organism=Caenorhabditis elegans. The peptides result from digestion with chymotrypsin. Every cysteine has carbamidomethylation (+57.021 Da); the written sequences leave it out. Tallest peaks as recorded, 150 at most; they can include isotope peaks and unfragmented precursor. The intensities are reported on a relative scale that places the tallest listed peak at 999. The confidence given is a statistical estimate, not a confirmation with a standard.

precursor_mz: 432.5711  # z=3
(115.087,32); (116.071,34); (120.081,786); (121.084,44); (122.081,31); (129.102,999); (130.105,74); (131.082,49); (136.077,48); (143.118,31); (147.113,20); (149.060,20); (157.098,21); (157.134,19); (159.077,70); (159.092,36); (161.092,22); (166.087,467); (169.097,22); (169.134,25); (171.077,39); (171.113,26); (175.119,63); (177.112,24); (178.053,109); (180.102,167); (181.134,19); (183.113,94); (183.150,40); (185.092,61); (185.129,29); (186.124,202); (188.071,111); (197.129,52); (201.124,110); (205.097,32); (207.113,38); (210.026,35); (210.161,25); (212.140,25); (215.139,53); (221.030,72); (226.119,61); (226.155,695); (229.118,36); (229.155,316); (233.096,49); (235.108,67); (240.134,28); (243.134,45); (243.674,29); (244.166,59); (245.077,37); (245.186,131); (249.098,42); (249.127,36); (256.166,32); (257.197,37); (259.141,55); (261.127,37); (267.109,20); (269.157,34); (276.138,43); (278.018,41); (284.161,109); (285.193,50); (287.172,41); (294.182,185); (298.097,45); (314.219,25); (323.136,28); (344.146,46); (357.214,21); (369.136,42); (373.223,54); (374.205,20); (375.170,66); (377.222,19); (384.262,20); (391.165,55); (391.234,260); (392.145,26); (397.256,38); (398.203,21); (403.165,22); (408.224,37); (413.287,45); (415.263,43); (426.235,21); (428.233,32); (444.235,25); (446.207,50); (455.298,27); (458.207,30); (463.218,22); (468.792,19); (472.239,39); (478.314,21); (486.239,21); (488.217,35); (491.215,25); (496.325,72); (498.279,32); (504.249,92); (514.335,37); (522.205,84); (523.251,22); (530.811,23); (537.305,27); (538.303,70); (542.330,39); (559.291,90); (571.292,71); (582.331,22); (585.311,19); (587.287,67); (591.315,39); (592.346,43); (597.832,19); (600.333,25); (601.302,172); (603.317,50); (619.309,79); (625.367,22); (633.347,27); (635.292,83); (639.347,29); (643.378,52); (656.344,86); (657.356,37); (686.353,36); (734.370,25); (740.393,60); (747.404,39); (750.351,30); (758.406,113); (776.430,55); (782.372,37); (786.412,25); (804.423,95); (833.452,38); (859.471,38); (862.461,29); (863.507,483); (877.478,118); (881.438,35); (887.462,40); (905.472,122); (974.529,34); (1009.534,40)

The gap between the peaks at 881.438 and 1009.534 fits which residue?
Taking the difference yields 128.096, in agreement with lysine (K), residue mass 128.095.

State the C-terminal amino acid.
F, phenylalanine.

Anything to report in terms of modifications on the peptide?
No modifications to list.

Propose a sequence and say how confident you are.
TGKKVEDFPKF - 0.99

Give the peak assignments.
120.081 = imm. F; 166.087 = y1+; 391.234 = y3+; 294.182 = y2+; 905.472 = b8+; 877.478 = a8+; 758.406 = b7+; 496.325 = b5-H2O+; 159.077 = b2+; 538.303 = y4+; 740.393 = b7-H2O+; 373.223 = y3-H2O+; 643.378 = b6+; 131.082 = a2+; 344.146 = int(VED); 413.287 = int(GKKV); 121.084 = imm. F M+1; 415.263 = b4+; 287.172 = b3+; 1009.534 = y8+; 887.462 = b8-H2O+; 472.239 = int(KVED); 397.256 = b4-H2O+; 782.372 = y6+; 514.335 = b5+; 881.438 = y7+; 392.145 = int(EDF); 444.235 = b8-H2O++; 314.219 = int(GKK); 491.215 = int(VEDF); 625.367 = b6-H2O+; 357.214 = int(KVE); 374.205 = y3-NH3+; 597.832 = y10++